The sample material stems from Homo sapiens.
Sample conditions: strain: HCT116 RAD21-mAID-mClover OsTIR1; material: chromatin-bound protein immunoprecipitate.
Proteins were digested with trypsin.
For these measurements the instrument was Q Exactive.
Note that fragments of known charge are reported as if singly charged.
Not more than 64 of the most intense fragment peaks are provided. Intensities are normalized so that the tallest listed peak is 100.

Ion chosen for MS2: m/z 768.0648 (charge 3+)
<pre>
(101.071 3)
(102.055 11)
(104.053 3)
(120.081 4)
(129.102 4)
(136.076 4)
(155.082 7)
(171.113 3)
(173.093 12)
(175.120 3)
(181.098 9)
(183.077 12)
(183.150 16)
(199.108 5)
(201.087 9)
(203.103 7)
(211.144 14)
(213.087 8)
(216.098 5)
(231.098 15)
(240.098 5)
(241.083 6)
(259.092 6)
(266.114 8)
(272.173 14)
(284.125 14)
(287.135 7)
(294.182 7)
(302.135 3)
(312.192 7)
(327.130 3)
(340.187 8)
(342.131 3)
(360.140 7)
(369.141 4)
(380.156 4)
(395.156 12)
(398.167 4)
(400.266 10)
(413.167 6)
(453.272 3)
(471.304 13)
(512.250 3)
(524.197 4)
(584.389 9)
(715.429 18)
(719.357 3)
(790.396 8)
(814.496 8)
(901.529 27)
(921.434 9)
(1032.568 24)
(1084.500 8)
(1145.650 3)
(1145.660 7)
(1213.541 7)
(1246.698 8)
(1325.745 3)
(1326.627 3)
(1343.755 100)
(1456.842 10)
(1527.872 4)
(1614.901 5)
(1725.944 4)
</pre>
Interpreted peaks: 175.12 (y1 +R), 272.17 (y2 +P), 400.27 (y3 +K), 471.30 (y4 +A), 584.39 (y5 +L), 715.43 (y6 +M), 814.50 (y7 +V), 901.53 (y8 +S), 1032.57 (y9 +M), 1145.65 (y10 +L), 1246.70 (y11 +T), 1343.76 (y12 +P), 1456.84 (y13 +L), 1527.87 (y14 +A), 1614.90 (y15 +S), 201.09 (b2 +EA), 302.14 (b3 +T), 1325.75 (y12-H2O), 1725.94 (y16-NH3), 183.08 (b2-H2O), 284.13 (b3-H2O), 413.17 (b4-H2O), 102.06 (a1), 173.09 (a2), 171.11 (int PT-CO), 181.10 (int PT-H2O), 183.15 (int LP-CO), 199.11 (int PT), 203.10 (int TE-CO), 211.14 (int LP), 213.09 (int TE-H2O), 216.10 (int QS), 231.10 (int TE), 241.08 (int EE-H2O), 259.09 (int EE), 287.14 (int QSA), 294.18 (int LPT-H2O), 312.19 (int LPT), 342.13 (int TEE-H2O), 360.14 (int TEE), 101.07 (imm(Q)), 104.05 (imm(M))
Likeliest peptide: EATEEQSALPTLMSVMLAKPR
Confidence: 99%
Molecular formula: C98H168N26O33S2 | Precursor error: +0.7 ppm | Intensity explained: 79% | Bonds covered: 17 of 20 | Protein match: Serine/threonine-protein kinase tousled-like 2 (TLK2, Q86UE8) | Residues: 138-158 | Organism: Homo sapiens | Precursor neutral mass: 2301.173 Da | Order not shown by the fragments: E1-A2, E4-Q6